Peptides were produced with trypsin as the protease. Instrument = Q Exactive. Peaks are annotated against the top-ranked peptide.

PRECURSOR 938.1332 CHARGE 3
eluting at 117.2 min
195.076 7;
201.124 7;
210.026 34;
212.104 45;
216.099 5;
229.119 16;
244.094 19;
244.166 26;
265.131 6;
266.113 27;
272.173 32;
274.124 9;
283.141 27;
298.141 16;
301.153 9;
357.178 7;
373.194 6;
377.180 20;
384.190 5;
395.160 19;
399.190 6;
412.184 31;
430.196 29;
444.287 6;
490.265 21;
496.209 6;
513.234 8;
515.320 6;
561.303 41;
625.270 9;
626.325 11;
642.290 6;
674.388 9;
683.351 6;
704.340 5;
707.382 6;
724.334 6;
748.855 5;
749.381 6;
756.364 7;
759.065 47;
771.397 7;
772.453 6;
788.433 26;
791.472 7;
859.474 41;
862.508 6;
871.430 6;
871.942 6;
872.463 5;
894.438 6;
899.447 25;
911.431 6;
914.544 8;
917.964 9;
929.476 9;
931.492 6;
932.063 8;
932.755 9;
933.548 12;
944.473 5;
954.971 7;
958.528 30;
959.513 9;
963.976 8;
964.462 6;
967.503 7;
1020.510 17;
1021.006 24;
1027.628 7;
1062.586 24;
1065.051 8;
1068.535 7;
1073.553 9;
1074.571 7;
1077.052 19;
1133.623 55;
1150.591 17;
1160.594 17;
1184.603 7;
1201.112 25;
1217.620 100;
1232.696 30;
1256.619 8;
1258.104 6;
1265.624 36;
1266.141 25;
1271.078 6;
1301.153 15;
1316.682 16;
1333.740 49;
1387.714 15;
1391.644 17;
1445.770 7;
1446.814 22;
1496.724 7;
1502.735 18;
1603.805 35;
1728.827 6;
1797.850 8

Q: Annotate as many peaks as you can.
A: {"377.180": "y3", "490.265": "y4", "561.303": "y5", "674.388": "y6", "788.433": "y7", "859.474": "y8", "958.528": "y9", "1073.553": "y10", "1160.594": "y11", "1217.620": "y12", "1316.682": "y13", "1387.714": "y14", "1502.735": "y15", "1603.805": "y16", "1797.850": "y18", "899.447": "y18^2", "963.976": "y19^2", "1020.510": "y20^2", "1077.052": "y21^2", "1150.591": "y22^2", "1201.112": "y23^2", "1265.624": "y24^2", "1301.153": "y25^2", "212.104": "b2", "283.141": "b3", "412.184": "b4", "513.234": "b5", "1496.724": "b14", "748.855": "b14^2", "771.397": "y7-NH3", "954.971": "y19-H2O^2", "1068.535": "y21-NH3^2", "1256.619": "y24-H2O^2", "195.076": "b2-NH3", "265.131": "b3-H2O", "266.113": "b3-NH3", "395.160": "b4-NH3", "496.209": "b5-NH3", "642.290": "b6-H2O", "756.364": "b7-NH3", "704.340": "b13-H2O^2", "384.190": "a4", "201.124": "int(LS)", "298.141": "int(PAE)", "399.190": "int(PAET)", "1021.006": "y20^2 isotope"}

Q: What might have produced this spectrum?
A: NPAETFLIEGHTDAVGSDVANLALSDR
Assignment confidence: 99%
Could also be: -

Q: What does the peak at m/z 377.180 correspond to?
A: m/z 377.180 is y3: the last 3 residues (SDR), charge 1+.

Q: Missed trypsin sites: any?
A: There are none.